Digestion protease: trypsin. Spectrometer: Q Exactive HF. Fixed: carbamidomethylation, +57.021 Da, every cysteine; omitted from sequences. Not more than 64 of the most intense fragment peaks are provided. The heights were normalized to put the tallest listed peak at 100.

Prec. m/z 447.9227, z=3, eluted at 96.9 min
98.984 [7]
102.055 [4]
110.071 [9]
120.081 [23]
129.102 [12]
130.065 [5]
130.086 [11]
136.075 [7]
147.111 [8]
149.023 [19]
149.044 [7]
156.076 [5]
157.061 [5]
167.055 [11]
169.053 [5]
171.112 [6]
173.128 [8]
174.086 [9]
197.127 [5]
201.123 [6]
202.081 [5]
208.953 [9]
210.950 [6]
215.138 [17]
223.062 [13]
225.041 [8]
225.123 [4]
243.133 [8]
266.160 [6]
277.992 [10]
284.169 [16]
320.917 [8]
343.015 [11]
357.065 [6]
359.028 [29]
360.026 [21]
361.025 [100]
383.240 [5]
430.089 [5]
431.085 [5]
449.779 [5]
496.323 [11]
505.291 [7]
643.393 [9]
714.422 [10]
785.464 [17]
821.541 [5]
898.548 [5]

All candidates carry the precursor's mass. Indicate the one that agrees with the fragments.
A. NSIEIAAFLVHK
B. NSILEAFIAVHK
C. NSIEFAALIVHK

A, sequence NSIEIAAFLVHK.

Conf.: 99%
Interpreted peaks: immonium E at 102.055, immonium H at 110.071, immonium F at 120.081, y1-H2O at 129.102, y1-NH3 at 130.086, y1 at 147.111, a2 at 174.086, b2 at 202.081, y2-H2O at 266.160, y2 at 284.169, y3 at 383.240, y8++ at 449.779, y4 at 496.323, y9-H2O++ at 505.291, y5 at 643.393, y6 at 714.422, y7 at 785.464, y8 at 898.548